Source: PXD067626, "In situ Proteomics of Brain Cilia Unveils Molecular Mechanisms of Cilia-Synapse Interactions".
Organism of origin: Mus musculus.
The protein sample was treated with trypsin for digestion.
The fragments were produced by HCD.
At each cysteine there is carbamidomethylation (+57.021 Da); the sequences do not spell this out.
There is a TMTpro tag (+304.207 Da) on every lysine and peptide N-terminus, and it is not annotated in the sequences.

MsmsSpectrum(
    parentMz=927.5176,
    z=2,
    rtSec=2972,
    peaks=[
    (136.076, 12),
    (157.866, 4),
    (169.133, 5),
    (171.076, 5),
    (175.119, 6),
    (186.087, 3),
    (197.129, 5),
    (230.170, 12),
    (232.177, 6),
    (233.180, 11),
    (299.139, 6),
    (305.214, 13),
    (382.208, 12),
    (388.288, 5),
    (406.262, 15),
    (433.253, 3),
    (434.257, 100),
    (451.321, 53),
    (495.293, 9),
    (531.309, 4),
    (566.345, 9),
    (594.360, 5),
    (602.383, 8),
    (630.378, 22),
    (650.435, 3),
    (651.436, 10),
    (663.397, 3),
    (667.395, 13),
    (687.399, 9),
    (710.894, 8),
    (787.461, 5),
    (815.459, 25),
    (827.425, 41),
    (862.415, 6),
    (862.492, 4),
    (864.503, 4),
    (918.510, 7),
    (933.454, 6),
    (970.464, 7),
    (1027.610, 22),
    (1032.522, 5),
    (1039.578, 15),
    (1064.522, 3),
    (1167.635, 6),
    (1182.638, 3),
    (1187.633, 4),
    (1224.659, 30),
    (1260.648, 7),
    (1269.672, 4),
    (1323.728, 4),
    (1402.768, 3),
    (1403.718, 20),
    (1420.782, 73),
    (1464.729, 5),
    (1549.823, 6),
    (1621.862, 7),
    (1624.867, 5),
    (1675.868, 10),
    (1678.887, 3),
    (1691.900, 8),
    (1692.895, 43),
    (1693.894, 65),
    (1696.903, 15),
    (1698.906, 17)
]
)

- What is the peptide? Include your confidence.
  EPVGQIVCTDK, probability 0.99

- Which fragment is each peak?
  451.321 -> y1; 566.345 -> y2; 667.395 -> y3; 827.425 -> y4; 1039.578 -> y6; 1167.635 -> y7; 1224.659 -> y8; 1323.728 -> y9; 1420.782 -> y10; 710.894 -> y10++; 434.257 -> b1; 531.309 -> b2; 630.378 -> b3; 687.399 -> b4; 815.459 -> b5; 1027.610 -> b7; 1187.633 -> b8; 1403.718 -> b10; 1402.768 -> y10-H2O; 406.262 -> a1; 602.383 -> a3; 787.461 -> a5; 918.510 -> precursor-H2O++; 169.133 -> int(PV-CO); 186.087 -> int(GQ); 197.129 -> int(PV); 382.208 -> int(PVGQ); 495.293 -> int(PVGQI); 594.360 -> int(PVGQIV); 305.214 -> intact tag

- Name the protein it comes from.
  WD repeat and FYVE domain-containing protein 3 (Wdfy3, Q6VNB8), residues 3002 to 3012.

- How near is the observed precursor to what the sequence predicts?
  The deviation from the calculated m/z of 927.5180 is -0.4 ppm.